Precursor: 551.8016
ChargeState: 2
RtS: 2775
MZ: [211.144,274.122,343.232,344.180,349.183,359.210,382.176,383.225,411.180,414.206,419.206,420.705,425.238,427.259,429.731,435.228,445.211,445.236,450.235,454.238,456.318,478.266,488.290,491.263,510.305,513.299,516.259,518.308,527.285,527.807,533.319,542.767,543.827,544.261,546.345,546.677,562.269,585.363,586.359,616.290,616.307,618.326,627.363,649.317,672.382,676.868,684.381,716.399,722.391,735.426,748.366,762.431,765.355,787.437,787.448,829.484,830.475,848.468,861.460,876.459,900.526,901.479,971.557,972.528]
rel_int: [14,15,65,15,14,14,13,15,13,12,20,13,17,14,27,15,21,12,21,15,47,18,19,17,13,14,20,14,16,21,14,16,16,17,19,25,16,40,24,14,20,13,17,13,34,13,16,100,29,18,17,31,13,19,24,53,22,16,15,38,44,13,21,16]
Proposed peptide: MAALMELPVK
Assignment confidence: 0.99
Next best: none
Formula: C49H87N11O13S2; Calculated monoisotopic mass: 1101.5926 Da; Error: -3.6 ppm; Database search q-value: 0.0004; Precursor neutral mass: 1101.589 Da; Residues whose order the peaks leave open: P8-K10
Peak annotations: 274.122 b3 | 343.232 y3 | 445.211 internal-ALME | 456.318 y4 | 585.363 y5 | 716.399 y6 | 829.484 y7 | 900.526 y8 | 971.557 y9

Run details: Species: Phocaeicola dorei CL02T00C15. Recorded for this sample: strain: CL02T00C15; medium: SAB+ broth. Protease used: trypsin. Instrument = timsTOF Pro.